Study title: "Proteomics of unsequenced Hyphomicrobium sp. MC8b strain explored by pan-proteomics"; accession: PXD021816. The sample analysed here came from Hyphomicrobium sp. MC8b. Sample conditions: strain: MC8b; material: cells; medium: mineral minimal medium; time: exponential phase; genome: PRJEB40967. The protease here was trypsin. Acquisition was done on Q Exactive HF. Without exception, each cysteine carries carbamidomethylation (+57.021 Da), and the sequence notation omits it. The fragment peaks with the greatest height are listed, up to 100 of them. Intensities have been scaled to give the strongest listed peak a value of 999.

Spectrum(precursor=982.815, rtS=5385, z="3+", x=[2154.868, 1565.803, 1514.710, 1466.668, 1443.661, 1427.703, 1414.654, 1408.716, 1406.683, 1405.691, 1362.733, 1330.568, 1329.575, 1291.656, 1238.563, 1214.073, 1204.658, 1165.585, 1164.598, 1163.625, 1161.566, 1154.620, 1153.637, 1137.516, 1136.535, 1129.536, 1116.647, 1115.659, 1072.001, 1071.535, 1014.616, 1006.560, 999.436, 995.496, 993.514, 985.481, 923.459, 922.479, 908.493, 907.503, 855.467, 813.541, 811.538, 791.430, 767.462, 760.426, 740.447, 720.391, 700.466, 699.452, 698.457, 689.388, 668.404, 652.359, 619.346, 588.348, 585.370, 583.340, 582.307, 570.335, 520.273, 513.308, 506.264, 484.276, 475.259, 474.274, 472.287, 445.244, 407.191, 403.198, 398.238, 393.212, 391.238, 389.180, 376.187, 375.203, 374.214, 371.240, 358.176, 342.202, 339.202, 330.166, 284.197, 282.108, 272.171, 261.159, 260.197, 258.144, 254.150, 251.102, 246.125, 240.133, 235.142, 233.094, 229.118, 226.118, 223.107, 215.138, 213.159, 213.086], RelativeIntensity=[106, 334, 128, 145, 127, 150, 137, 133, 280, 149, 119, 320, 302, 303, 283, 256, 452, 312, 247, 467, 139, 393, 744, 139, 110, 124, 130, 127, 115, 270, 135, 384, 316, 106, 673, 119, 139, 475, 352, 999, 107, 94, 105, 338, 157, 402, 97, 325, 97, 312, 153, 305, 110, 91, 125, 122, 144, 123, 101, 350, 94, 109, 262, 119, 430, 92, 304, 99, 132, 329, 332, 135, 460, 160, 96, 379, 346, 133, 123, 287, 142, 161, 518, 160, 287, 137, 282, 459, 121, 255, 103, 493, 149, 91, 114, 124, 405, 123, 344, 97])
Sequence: GLSYVGLDGDIGCIVNGAGLAMATLDMIK with a sodium ion in place of a proton (+21.982 Da) (unlocalised)
Confidence in the match: 90%
Measured neutral mass: 2945.423 Da
Annotated peaks:
993.51,y9
240.13,b3-H2O
922.48,y8
1163.63,y11
391.24,y3
258.14,b3
374.21,y3-NH3
791.43,y7
403.20,b4-H2O
720.39,y6
1330.57,b13 iso1
999.44,b10
1291.66,y13
1329.58,b13
260.20,y2
1071.54,y21++
506.26,y4
1214.07,y24++
330.17,TLD internal
1405.69,y14
407.19,SYVG internal
619.35,y5
582.31,y11++
520.27,b5